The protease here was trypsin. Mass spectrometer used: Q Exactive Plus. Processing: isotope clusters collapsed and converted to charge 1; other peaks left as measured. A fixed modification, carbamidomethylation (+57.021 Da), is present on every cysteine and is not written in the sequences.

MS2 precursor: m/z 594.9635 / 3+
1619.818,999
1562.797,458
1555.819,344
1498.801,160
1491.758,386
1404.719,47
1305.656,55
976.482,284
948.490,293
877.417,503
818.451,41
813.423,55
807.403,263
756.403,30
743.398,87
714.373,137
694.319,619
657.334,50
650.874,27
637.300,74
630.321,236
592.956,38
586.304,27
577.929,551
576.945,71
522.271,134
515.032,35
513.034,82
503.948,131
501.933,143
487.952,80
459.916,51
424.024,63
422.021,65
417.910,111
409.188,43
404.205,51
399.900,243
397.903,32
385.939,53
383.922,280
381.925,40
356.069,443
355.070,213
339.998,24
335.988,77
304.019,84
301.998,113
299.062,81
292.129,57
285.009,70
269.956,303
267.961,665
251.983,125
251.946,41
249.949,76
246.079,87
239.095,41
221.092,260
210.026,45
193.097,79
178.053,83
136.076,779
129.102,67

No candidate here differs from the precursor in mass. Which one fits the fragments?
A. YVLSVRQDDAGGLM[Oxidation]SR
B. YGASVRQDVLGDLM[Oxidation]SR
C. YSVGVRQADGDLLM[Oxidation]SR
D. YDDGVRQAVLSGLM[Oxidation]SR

Final answer: B, YGASVRQDVLGDLM[Oxidation]SR. Compare the matched b and y ions: 3 for A, 15 for B, 6 for C and 3 for D.

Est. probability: 0.99
Fragment assignments:
Y immonium 136.076
a2 193.097
b2 221.092
b3 292.129
y7 2+ 404.205
y3 409.188
y4 522.271
y6-CH4SO 630.321
y5 637.300
y6 694.319
y7 807.403
b8 877.417
a9 948.490
b9 976.482
y11 1305.656
y12 1404.719
y13 1491.758
y14-CH4SO 1498.801
y15-CH4SO 1555.819
y14 1562.797
y15 1619.818